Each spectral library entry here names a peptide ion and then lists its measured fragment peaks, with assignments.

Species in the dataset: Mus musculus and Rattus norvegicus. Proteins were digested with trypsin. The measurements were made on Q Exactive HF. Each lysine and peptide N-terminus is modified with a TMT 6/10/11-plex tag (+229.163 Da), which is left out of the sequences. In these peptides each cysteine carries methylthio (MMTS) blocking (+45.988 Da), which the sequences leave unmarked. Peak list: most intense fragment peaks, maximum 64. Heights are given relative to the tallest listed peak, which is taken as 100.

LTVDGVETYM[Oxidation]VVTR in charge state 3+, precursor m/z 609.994
* mz=110.071 int=46
* mz=116.070 int=8
* mz=120.080 int=5
* mz=132.080 int=5
* mz=136.075 int=49 "imm(Y)"
* mz=158.092 int=6 "y1-NH3"
* mz=159.091 int=24
* mz=167.055 int=7
* mz=175.118 int=40 "y1"
* mz=188.159 int=6
* mz=201.122 int=12 "int TV"
* mz=230.080 int=7
* mz=230.169 int=79 "intact tag"
* mz=237.122 int=16
* mz=239.093 int=14
* mz=247.106 int=12
* mz=259.138 int=17 "y2-NH3"
* mz=276.165 int=14 "y2"
* mz=285.008 int=15
* mz=299.060 int=16
* mz=303.176 int=5
* mz=315.257 int=15 "a1"
* mz=343.252 int=21 "b1"
* mz=355.068 int=31
* mz=359.211 int=6
* mz=375.233 int=22 "y3"
* mz=376.272 int=27
* mz=399.219 int=5
* mz=399.720 int=8
* mz=400.274 int=5
* mz=413.217 int=26
* mz=444.299 int=41 "b2"
* mz=469.758 int=6
* mz=474.301 int=26 "y4"
* mz=489.357 int=31
* mz=513.784 int=5
* mz=515.373 int=6 "a3"
* mz=533.263 int=5
* mz=543.367 int=18 "b3"
* mz=545.284 int=14
* mz=557.338 int=26 "y5-CH4SO"
* mz=588.424 int=6
* mz=621.334 int=24 "y5"
* mz=646.346 int=7
* mz=647.350 int=7
* mz=658.394 int=62 "b4"
* mz=688.369 int=37
* mz=715.414 int=100 "b5"
* mz=715.472 int=5
* mz=720.400 int=18 "y6-CH4SO"
* mz=774.406 int=17
* mz=784.397 int=12 "y6"
* mz=786.489 int=14 "a6"
* mz=814.480 int=32 "b6"
* mz=821.447 int=20 "y7-CH4SO"
* mz=885.444 int=19 "y7"
* mz=887.490 int=5
* mz=888.496 int=7
* mz=932.477 int=6
* mz=943.527 int=5 "b7"
* mz=950.490 int=20 "y8-CH4SO"
* mz=1014.489 int=5 "y8"
* mz=1026.565 int=6 "b8-H2O"
* mz=1051.460 int=5
Confidence: secure, 99%

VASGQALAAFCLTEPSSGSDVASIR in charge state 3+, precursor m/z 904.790
* mz=120.080 int=32 "imm(F)"
* mz=145.060 int=3 "int SG"
* mz=157.096 int=5 "int PS-CO"
* mz=158.091 int=5 "y1-NH3"
* mz=167.080 int=5 "int PS-H2O"
* mz=173.127 int=6 "int SI-CO"
* mz=175.118 int=16 "y1"
* mz=185.091 int=5 "int PS"
* mz=185.127 int=4 "int AL"
* mz=186.086 int=3 "int GQ"
* mz=191.117 int=4 "int AF-CO"
* mz=197.127 int=4
* mz=201.122 int=3 "int SI"
* mz=219.111 int=4 "int AF"
* mz=230.169 int=20 "intact tag"
* mz=235.092 int=7
* mz=254.112 int=4
* mz=263.661 int=4
* mz=269.076 int=6 "int FC-CO"
* mz=271.175 int=3 "y2-NH3"
* mz=281.180 int=7
* mz=288.201 int=4 "y2"
* mz=297.071 int=5 "int FC"
* mz=301.241 int=8 "a1"
* mz=329.109 int=4
* mz=329.236 int=16 "b1"
* mz=336.695 int=11
* mz=346.123 int=6
* mz=347.116 int=3 "int SGSD"
* mz=372.214 int=25
* mz=375.232 int=6 "y3"
* mz=400.273 int=14 "b2"
* mz=428.755 int=34
* mz=446.269 int=8 "y4"
* mz=464.274 int=71
* mz=469.294 int=4 "b3-H2O"
* mz=487.305 int=12 "b3"
* mz=493.191 int=4
* mz=499.792 int=54
* mz=513.190 int=3
* mz=531.201 int=7 "int PSSGSD"
* mz=538.269 int=7 "y11²⁺"
* mz=544.326 int=16 "b4"
* mz=545.336 int=22 "y5"
* mz=561.352 int=15
* mz=573.325 int=12
* mz=644.389 int=12 "a5"
* mz=672.383 int=61 "b5"
* mz=715.425 int=7 "a6"
* mz=742.418 int=4
* mz=743.420 int=87 "b6"
* mz=804.416 int=6 "y8"
* mz=856.503 int=25 "b7"
* mz=891.448 int=6 "y9"
* mz=927.540 int=23 "b8"
* mz=978.478 int=7 "y10"
* mz=998.577 int=31 "b9"
* mz=1057.522 int=5 "y11-H2O"
* mz=1075.531 int=100 "y11"
* mz=1145.644 int=9 "b10"
* mz=1204.574 int=13 "y12"
* mz=1294.642 int=6 "b11"
* mz=1305.620 int=13 "y13"
* mz=1567.700 int=3 "y15"
Confidence: secure, 99%

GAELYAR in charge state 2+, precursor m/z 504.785
* mz=110.071 int=44
* mz=112.086 int=8 "imm(R-NH3)"
* mz=114.066 int=9
* mz=115.086 int=6
* mz=116.070 int=8
* mz=119.049 int=4
* mz=119.119 int=3
* mz=136.075 int=81 "imm(Y)"
* mz=158.091 int=27 "y1-NH3"
* mz=167.054 int=5
* mz=175.118 int=71 "y1"
* mz=186.152 int=7
* mz=188.158 int=11
* mz=200.084 int=41
* mz=207.111 int=7
* mz=228.078 int=10
* mz=229.128 int=20 "y2-NH3"
* mz=230.158 int=6
* mz=230.169 int=100 "intact tag"
* mz=257.168 int=6
* mz=287.189 int=25 "b1"
* mz=330.231 int=26 "a2"
* mz=358.227 int=48 "b2"
* mz=376.273 int=32
* mz=392.190 int=8 "y3-NH3"
* mz=401.233 int=18
* mz=409.217 int=6 "y3"
* mz=450.283 int=6
* mz=459.273 int=46 "a3"
* mz=472.317 int=6
* mz=486.321 int=9
* mz=487.269 int=89 "b3"
* mz=522.300 int=20 "y4"
* mz=555.770 int=7
* mz=556.269 int=7
* mz=572.356 int=19 "a4"
* mz=600.354 int=50 "b4"
* mz=735.425 int=8 "a5"
* mz=763.416 int=40 "b5"
* mz=779.406 int=8
* mz=782.370 int=20
* mz=834.451 int=8 "b6"
* mz=850.436 int=25
* mz=851.440 int=25
* mz=853.450 int=28
* mz=854.442 int=37
* mz=858.450 int=8
Confidence: secure, 99%

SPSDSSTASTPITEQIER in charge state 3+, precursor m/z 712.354
* mz=110.071 int=7
* mz=116.070 int=8
* mz=125.070 int=9
* mz=136.075 int=4
* mz=153.065 int=10
* mz=158.091 int=3 "y1-NH3"
* mz=171.075 int=13
* mz=175.118 int=27 "y1"
* mz=183.148 int=30 "int PI-CO"
* mz=193.632 int=3
* mz=197.127 int=3 "int IT-H2O"
* mz=203.101 int=7 "int TE-CO"
* mz=211.142 int=12 "int PI"
* mz=214.153 int=4
* mz=215.137 int=4 "int IT"
* mz=222.122 int=4
* mz=230.158 int=3
* mz=230.169 int=66 "intact tag"
* mz=231.096 int=8 "int TE"
* mz=240.097 int=4
* mz=242.112 int=10
* mz=289.206 int=12 "a1"
* mz=317.200 int=37 "b1"
* mz=352.174 int=14
* mz=359.154 int=8 "int TEQ"
* mz=376.273 int=8
* mz=377.680 int=11
* mz=386.685 int=3
* mz=419.198 int=7
* mz=428.202 int=22
* mz=437.208 int=17
* mz=472.728 int=9
* mz=483.273 int=10 "b3-H2O"
* mz=493.268 int=18 "y8²⁺"
* mz=498.233 int=15
* mz=501.285 int=16 "b3"
* mz=545.301 int=7 "y4"
* mz=569.294 int=4 "int PITEQ"
* mz=598.301 int=3 "b4-H2O"
* mz=616.311 int=76 "b4"
* mz=641.414 int=3
* mz=674.343 int=10 "y5"
* mz=679.926 int=17
* mz=685.332 int=10 "b5-H2O"
* mz=688.342 int=3
* mz=702.897 int=14
* mz=703.342 int=31 "b5"
* mz=762.381 int=4 "a6"
* mz=772.363 int=30 "b6-H2O"
* mz=775.388 int=31 "y6"
* mz=790.375 int=23 "b6"
* mz=863.427 int=3 "a7"
* mz=873.405 int=16 "b7-H2O"
* mz=888.475 int=9 "y7"
* mz=891.419 int=11 "b7"
* mz=962.458 int=4 "b8"
* mz=985.526 int=100 "y8"
* mz=1031.470 int=17 "b9-H2O"
* mz=1086.572 int=10 "y9"
* mz=1132.524 int=3 "b10-H2O"
* mz=1137.586 int=15
* mz=1150.539 int=4 "b10"
* mz=1173.614 int=18 "y10"
* mz=1244.634 int=3 "y11"
Confidence: secure, 99%

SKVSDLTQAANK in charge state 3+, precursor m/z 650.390
* mz=110.059 int=2
* mz=110.071 int=9
* mz=120.080 int=2
* mz=136.075 int=9
* mz=143.109 int=2
* mz=158.091 int=3
* mz=173.148 int=3
* mz=175.118 int=5
* mz=176.158 int=9
* mz=183.112 int=3
* mz=186.152 int=3
* mz=188.159 int=15
* mz=201.122 int=5
* mz=212.102 int=2
* mz=219.838 int=2
* mz=230.169 int=100 "intact tag"
* mz=248.179 int=2
* mz=301.243 int=3
* mz=313.242 int=3
* mz=316.215 int=3
* mz=317.200 int=4 "b1"
* mz=359.026 int=5
* mz=373.269 int=3
* mz=376.273 int=24 "y1"
* mz=379.165 int=5
* mz=386.257 int=3
* mz=488.295 int=67 "b5²⁺"
* mz=490.317 int=19 "y2"
* mz=500.827 int=5
* mz=501.330 int=11
* mz=537.234 int=9
* mz=544.837 int=15 "b6²⁺"
* mz=561.354 int=15 "y3"
* mz=595.359 int=16 "b7²⁺"
* mz=616.866 int=12
* mz=617.870 int=31
* mz=632.391 int=23 "y4"
* mz=644.005 int=4
* mz=644.383 int=14 "parent-H2O³⁺"
* mz=644.716 int=29 "parent-NH3³⁺"
* mz=659.389 int=21 "b8²⁺"
* mz=661.343 int=3
* mz=676.405 int=3
* mz=694.908 int=14 "b9²⁺"
* mz=695.408 int=14 "b9²⁺+i"
* mz=730.426 int=5 "b10²⁺"
* mz=743.420 int=3 "y5-NH3"
* mz=760.450 int=5 "y5"
* mz=799.168 int=3
* mz=818.456 int=4
* mz=861.496 int=11 "y6"
* mz=896.517 int=23
* mz=974.582 int=5 "y7"
* mz=975.583 int=12 "b5"
Confidence: secure, 99%